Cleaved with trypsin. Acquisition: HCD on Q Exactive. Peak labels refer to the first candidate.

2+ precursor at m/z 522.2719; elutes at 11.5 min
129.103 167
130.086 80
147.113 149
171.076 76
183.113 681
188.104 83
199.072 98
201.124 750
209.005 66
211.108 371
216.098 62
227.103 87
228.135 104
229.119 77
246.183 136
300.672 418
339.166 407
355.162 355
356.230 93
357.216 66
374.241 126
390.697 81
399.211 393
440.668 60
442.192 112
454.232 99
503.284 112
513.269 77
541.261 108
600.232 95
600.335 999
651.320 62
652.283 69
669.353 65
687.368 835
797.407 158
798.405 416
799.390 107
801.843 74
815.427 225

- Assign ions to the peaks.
  y1 +K 147.113
y2 +V 246.183
y3 +Q 374.241
y4 +E 503.284
y5 +P 600.335
y5++ 300.672
y6 +S 687.368
y7 +Q 815.427
b2 +EV 229.119
b5 +QSP 541.261
y1-H2O 129.103
y1-NH3 130.086
y3-H2O 356.230
y3-NH3 357.216
y6-H2O 669.353
y7-NH3 798.405
y7-H2O++ 399.211
b2-H2O 211.108
b3-H2O 339.166
a2 201.124
precursor-H2O++ 513.269
int QS-CO 188.104
int QS 216.098
int PE 227.103
int VQ 228.135
int PEQ 355.162
int QSPE 442.192
int PEQV 454.232

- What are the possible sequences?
  EVQSPEQVK, probability 0.99

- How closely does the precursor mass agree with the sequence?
  The calculated m/z is 522.2720, so the error is -0.2 ppm.